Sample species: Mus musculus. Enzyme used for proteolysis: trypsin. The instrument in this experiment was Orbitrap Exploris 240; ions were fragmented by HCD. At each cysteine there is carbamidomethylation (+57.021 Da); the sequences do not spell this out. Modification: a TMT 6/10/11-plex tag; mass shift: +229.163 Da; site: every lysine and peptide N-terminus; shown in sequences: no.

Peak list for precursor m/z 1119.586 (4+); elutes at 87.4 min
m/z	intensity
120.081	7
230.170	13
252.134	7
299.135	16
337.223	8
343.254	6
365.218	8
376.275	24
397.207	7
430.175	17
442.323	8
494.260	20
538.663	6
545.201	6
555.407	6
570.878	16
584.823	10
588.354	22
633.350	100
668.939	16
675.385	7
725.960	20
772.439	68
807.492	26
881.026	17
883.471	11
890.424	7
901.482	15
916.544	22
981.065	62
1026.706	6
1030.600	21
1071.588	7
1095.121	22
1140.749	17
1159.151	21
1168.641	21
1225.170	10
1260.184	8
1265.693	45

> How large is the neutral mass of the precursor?
Take the m/z, subtract 1.00728, multiply what remains by 4, and you get 4474.315 Da.

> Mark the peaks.
y1 +K 376.28
y3 +PD 588.35
y4 +S 675.39
y5 +P 772.44
y6 +E 901.48
y8 +GI 1071.59
y9 +P 1168.64
y9 2+ 584.82
y10 +P 1265.69
y10 2+ 633.35
b1 +L 343.25
b2 +V 442.32
b3 +L 555.41
b5 +NK 1026.71
b6 +N 1140.75
b6 2+ 570.88
b8 2+ +PV 668.94
b9 2+ +N 725.96
b10 2+ +Y 807.49
b11 2+ +F 881.03
b12 2+ +A 916.54
b13 2+ +E 981.07
b14 2+ +V 1030.60
b15 2+ +E 1095.12
b16 2+ +Q 1159.15
b18 2+ +MA 1260.18
y6-H2O 883.47
int. PPG 252.13
int. PSN 299.14
int. PPGI 365.22
int. PGIE 397.21
int. PSNM 430.18
int. PPGIE 494.26
immonium F 120.08
intact tag 230.17

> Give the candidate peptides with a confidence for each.
LVLNKNPVNYFAEVEQMAFDPSNMPPGIEPSPDK [very high, 99%]

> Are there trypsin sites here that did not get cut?
1 skipped, after K5.